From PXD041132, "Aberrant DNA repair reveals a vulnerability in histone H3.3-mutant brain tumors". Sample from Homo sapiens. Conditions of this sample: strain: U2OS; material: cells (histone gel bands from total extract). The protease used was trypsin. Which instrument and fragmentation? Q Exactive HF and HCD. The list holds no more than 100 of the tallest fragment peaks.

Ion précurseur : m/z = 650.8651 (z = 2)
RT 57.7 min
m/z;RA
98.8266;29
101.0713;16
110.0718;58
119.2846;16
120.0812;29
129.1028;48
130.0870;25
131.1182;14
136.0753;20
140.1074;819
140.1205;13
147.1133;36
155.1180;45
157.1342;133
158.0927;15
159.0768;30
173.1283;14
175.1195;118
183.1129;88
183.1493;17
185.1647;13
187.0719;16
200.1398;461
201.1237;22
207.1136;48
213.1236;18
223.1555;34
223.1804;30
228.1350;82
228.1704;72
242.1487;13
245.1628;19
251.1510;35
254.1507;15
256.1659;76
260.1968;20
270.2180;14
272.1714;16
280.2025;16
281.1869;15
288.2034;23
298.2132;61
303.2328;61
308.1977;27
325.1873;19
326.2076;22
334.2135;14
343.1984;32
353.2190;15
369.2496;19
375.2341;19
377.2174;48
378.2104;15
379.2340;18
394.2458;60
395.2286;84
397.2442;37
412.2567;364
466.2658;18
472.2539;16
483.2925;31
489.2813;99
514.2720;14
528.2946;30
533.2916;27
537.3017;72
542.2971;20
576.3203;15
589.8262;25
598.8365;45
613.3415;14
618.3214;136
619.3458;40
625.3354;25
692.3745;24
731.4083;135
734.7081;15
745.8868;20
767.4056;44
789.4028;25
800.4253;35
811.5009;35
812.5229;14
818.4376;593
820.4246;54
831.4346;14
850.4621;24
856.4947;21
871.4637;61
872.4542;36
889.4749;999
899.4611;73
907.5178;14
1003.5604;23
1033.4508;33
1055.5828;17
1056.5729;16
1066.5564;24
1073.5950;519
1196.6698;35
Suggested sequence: NLK(prop)ASLENSLR, fairly confident
Modified residues: propionylation on K3
Formula: C55H97N17O19
Error: +0.8 ppm
Bonds covered: 9 of 10
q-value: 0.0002
Protein match: Keratin, type I cytoskeletal 18 (KRT18, P05783)
Protein positions: 315-325
Species: Homo sapiens
Precursor neutral mass: 1299.716 Da
Residues the ladder does not order: N1-L2
Peak assignments: 889.4749 [y8]; 818.4376 [y7]; 1073.5950 [y9]; 200.1398 [a2]; 412.2567 [b3]; 618.3214 [y5]; 731.4083 [y6]; 175.1195 [y1]; 489.2813 [y4]; 183.1129 [internal SL-H2O]; 395.2286 [b3-NH3]; 228.1350 [b2]; 256.1659 [internal K(prop)A]; 228.1704 [internal K(prop)A-CO]; 537.3017 [y9(2+)]; 298.2132 [internal LK(prop)]; 871.4637 [y8-H2O]; 394.2458 [b3-H2O]; 872.4542 [y8-NH3]; 800.4253 [y7-H2O]; 343.1984 [internal K(prop)AS]; 483.2925 [b4]; 159.0768 [internal AS]; 528.2946 [y9-H2O(2+)]; 288.2034 [y2]; 201.1237 [internal SL]; 375.2341 [y3]; 325.1873 [internal K(prop)AS-H2O]; 369.2496 [internal LK(prop)A]; 466.2658 [b4-NH3]; 1055.5828 [y9-H2O]; 1056.5729 [y9-NH3]; 472.2539 [y4-NH3]; 158.0927 [y1-NH3]; 173.1283 [internal SL-CO]; 270.2180 [internal LK(prop)-CO]